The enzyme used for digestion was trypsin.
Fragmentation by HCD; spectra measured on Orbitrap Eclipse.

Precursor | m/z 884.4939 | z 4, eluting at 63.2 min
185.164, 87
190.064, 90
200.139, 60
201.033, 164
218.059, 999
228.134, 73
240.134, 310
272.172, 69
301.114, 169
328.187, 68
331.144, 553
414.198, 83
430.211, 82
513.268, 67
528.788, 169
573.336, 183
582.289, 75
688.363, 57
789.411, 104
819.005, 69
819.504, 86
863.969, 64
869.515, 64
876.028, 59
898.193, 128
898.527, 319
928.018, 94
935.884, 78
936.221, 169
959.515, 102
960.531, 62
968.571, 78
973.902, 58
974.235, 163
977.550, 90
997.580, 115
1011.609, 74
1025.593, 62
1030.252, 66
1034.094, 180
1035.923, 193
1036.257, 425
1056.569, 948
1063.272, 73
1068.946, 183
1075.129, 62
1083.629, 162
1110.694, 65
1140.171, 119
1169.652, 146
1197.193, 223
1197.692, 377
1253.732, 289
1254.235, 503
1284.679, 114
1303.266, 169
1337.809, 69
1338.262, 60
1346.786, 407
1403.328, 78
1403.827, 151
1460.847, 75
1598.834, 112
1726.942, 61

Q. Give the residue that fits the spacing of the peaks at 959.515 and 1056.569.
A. Delta = 97.054; match: proline (P) (residue mass 97.053).

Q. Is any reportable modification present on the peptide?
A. Yes: carbamidomethylation on C2.

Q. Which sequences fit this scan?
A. GC[+57.0215]IVDANLSVLNLVIVKKGEKDIPGLTDTTVPR, secure, 99%

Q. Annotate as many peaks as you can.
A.
| m/z | ion |
|---|---|
| 272.17 | y2 +PR |
| 573.34 | y5 +TTV |
| 688.36 | y6 +D |
| 789.41 | y7 +T |
| 959.52 | y9 +GL |
| 1056.57 | y10 +P |
| 528.79 | y10 2+ |
| 1169.65 | y11 +I |
| 1284.68 | y12 +D |
| 1598.83 | y15 +GEK |
| 1726.94 | y16 +K |
| 863.97 | y16 2+ |
| 928.02 | y17 2+ +K |
| 977.55 | y18 2+ +V |
| 1034.09 | y19 2+ +I |
| 1083.63 | y20 2+ +V |
| 1140.17 | y21 2+ +L |
| 1197.19 | y22 2+ +N |
| 1253.73 | y23 2+ +L |
| 1303.27 | y24 2+ +V |
| 1346.79 | y25 2+ +S |
| 898.19 | y25 3+ |
| 1403.33 | y26 2+ +L |
| 935.88 | y26 3+ |
| 973.90 | y27 3+ +N |
| 1035.92 | y29 3+ +DA |
| 1068.95 | y30 3+ +V |
| 218.06 | b2 +GC[+57.0215] |
| 331.14 | b3 +I |
| 430.21 | b4 +V |
| 997.58 | b19 2+ |
| 228.13 | y4-NH3 2+ |
| 1338.26 | y25-NH3 2+ |
| 190.06 | a2 |
| 301.11 | internal-DAN |
| 328.19 | internal-IVD |
| 414.20 | internal-DANL |
| 898.53 | y25 3+ 13C |
| 936.22 | y26 3+ 13C |
| 974.24 | y27 3+ 13C |
| 1036.26 | y29 3+ 13C |
| 1197.69 | y22 2+ 13C |
| 1254.24 | y23 2+ 13C |
| 1403.83 | y26 2+ 13C |

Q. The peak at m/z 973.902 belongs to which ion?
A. mz=973.902; ion=y27 3+; description=the last 27 residues (NLSVLNLVIVKKGEKDIPGLTDTTVPR), charge 3+

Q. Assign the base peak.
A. The annotation at m/z 218.059 is b2, which stands for the first 2 residues (GC), charge 1+.

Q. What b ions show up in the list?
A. b2, b3, b4 and b19.